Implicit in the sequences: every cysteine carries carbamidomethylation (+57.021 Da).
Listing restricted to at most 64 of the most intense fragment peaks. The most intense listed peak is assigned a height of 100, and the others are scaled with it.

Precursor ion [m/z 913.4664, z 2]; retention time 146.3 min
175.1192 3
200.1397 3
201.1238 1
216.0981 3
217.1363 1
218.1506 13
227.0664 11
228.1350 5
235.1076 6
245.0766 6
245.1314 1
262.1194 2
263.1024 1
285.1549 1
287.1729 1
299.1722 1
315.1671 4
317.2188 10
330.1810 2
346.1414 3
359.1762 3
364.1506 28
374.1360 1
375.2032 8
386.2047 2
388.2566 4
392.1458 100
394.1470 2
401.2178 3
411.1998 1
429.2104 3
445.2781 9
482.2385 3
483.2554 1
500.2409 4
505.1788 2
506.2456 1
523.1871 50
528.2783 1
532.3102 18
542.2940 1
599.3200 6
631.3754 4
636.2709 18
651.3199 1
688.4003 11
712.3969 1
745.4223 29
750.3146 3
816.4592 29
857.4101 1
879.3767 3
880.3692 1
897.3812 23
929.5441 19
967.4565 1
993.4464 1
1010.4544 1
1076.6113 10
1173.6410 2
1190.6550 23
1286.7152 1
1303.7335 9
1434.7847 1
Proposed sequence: [Acetyl]-SDFMINFLAGGVSGAVAK
Confidence: secure
Theoretical neutral mass: 1824.9080 Da
Precursor mass error: +5.6 ppm
Share of listed intensity explained: 92%
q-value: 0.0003
Measured neutral mass: 1824.918 Da
Order taken from the database: S1-D2, A17-K18
Matched peaks:
m/z 200.1397: y2-18
m/z 201.1238: y2-17
m/z 216.0981: int. SGA
m/z 217.1363: int. MI-28
m/z 218.1506: y2
m/z 227.0664: b2-18
m/z 228.1350: int. IN
m/z 235.1076: int. DF-28
m/z 245.0766: b2
m/z 245.1314: int. MI
m/z 262.1194: int. NF
m/z 263.1024: int. DF
m/z 285.1549: int. AGGV
m/z 299.1722: int. LAGG
m/z 315.1671: int. VSGA
m/z 317.2188: y3
m/z 359.1762: int. MIN
m/z 364.1506: a3
m/z 374.1360: b3-18
m/z 375.2032: int. INF
m/z 388.2566: y4
m/z 392.1458: b3
m/z 394.1470: int. DFM
m/z 445.2781: y5
m/z 505.1788: b4-18
m/z 506.2456: int. FMIN
m/z 523.1871: b4
m/z 532.3102: y6
m/z 631.3754: y7
m/z 636.2709: b5
m/z 688.4003: y8
m/z 745.4223: y9
m/z 750.3146: b6
m/z 816.4592: y10
m/z 879.3767: b7-18
m/z 897.3812: b7
m/z 929.5441: y11
m/z 993.4464: b8-17
m/z 1076.6113: y12
m/z 1190.6550: y13
m/z 1286.7152: y14-17
m/z 1303.7335: y14
m/z 1434.7847: y15

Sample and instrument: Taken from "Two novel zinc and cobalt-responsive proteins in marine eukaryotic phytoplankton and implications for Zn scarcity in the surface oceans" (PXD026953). Recorded for this sample: organism: Thalassiosira pseudonana; strain: CCMP1335; material: whole cells; treatment: cobalt added (no zinc); time: log phase; medium: EDTA-buffered trace metal seawater medium. Protease: trypsin. MS/MS acquired on Q Exactive.